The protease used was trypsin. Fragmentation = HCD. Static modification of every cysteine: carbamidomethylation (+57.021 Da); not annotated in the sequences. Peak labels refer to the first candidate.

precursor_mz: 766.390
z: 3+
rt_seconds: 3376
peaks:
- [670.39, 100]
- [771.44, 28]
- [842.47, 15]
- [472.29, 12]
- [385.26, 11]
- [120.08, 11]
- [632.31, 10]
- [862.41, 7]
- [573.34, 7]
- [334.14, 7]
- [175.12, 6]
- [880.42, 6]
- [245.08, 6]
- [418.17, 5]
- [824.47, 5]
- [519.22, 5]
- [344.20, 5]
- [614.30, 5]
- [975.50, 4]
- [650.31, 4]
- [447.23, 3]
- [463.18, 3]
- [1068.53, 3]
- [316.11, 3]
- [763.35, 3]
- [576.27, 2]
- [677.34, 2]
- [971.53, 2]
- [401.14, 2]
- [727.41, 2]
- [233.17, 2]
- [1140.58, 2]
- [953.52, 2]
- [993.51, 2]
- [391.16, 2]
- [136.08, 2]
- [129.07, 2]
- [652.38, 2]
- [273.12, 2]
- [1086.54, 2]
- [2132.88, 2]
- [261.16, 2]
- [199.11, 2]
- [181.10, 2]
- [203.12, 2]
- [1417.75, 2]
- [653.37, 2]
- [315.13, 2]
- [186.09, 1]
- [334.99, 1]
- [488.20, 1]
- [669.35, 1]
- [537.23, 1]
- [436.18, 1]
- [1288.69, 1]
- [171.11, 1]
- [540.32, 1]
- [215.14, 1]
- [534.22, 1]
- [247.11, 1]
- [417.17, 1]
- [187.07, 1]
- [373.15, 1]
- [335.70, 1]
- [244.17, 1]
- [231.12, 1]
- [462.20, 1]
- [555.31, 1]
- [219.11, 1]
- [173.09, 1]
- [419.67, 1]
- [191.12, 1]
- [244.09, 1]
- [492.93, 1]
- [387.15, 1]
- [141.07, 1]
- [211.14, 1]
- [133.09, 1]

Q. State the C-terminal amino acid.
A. Residue: arginine (R).

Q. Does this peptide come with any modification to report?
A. Yes, specifically deamidation on Q14.

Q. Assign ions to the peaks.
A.
175.12,y1 +R
385.26,y3 +PI
472.29,y4 +S
573.34,y5 +T
670.39,y6 +P
335.70,y6++
771.44,y7 +T
842.47,y8 +A
971.53,y9 +Q[Deamidated]
1086.54,y10 +D
129.07,b2 +GA
186.09,b3 +G
273.12,b4 +S
436.18,b5 +Y
537.23,b6 +T
650.31,b7 +I
880.42,b9 +MV
993.51,b10 +L
1140.58,b11 +F
652.38,y6-H2O
653.37,y6-NH3
824.47,y8-H2O
953.52,y9-H2O
1068.53,y10-H2O
418.17,b5-H2O
519.22,b6-H2O
632.31,b7-H2O
763.35,b8-H2O
862.41,b9-H2O
975.50,b10-H2O
171.11,TP-CO internal
173.09,AT internal
181.10,TP-H2O internal
187.07,AD internal
191.12,FA-CO internal
199.11,TP internal
203.12,MV-CO internal
211.14,PI internal
215.14,TI internal
219.11,FA internal
231.12,MV internal
233.17,LF-CO internal
245.08,DQ[Deamidated] internal
261.16,LF internal
316.11,ADQ[Deamidated] internal
334.14,FAD internal
344.20,IMV internal
387.15,ADQ[Deamidated]A internal
447.23,LFAD internal
463.18,FADQ[Deamidated] internal
120.08,imm F
136.08,imm Y

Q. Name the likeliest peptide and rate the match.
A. GAGSYTIMVLFADQ[Deamidated]ATPTSPIR [0.99]

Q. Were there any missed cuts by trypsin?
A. Zero.

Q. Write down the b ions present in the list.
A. b2, b3, b4, b5, b6, b7, b9, b10 and b11.